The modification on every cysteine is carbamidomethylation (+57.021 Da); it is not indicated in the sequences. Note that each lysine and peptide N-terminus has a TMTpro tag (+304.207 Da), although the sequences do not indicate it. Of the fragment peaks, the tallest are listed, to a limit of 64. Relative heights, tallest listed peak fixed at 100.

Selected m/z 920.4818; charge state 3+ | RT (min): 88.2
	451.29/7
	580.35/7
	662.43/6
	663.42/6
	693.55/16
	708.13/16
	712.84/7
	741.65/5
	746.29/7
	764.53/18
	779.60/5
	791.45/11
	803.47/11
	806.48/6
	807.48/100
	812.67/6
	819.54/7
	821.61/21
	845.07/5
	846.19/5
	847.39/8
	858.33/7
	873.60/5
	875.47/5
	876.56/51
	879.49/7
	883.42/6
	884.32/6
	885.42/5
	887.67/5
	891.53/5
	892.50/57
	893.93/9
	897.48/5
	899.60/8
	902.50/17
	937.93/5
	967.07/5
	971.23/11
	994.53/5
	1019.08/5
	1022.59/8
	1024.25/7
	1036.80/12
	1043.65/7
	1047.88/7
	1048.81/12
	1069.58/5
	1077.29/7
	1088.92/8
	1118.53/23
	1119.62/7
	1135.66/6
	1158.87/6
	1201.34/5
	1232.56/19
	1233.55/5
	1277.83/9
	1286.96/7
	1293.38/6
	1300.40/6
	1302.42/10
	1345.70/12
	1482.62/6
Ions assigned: 892.50 = b5-NH3+, 1118.53 = y9+, 821.61 = b12++, 1232.56 = y10+, 764.53 = b11++, 708.13 = b10++, 1345.70 = y11+, 971.23 = b15++, 1277.83 = b9+, 1022.59 = b6+, 819.54 = y6+, 1119.62 = y9+ M+1, 1293.38 = b20++, 1135.66 = b7+, 891.53 = b5-H2O+, 1233.55 = y10+ M+1
Plausible peptides:
1. SLQFELIAAHLNPSDTEEWVR [0.90]
Modified residues: only the fixed ones
Elemental formula: C118[13C]7H192N30[15N]2O38
Theoretical neutral mass: 2758.4251 Da
Precursor error: -0.5 ppm
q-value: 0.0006
Taxon: Homo sapiens
Precursor neutral mass: 2758.424 Da
Residues the ladder does not order: S1-L6, P13-D15, T16-V20

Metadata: The sample was sourced from Homo sapiens. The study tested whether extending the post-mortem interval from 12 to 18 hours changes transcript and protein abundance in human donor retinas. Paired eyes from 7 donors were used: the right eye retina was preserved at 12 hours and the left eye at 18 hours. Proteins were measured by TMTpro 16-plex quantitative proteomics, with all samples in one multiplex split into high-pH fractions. Sample conditions: material: retina (macular punch inferior to fovea); mixed in multiplex: post-mortem interval 12 h and 18 h, 7 donors; fraction: high pH fraction 29% acetonitrile. Enzymatic digestion was performed using trypsin. Data were collected with CID fragmentation on Orbitrap Eclipse. Fragment tolerance: 0.5 m/z.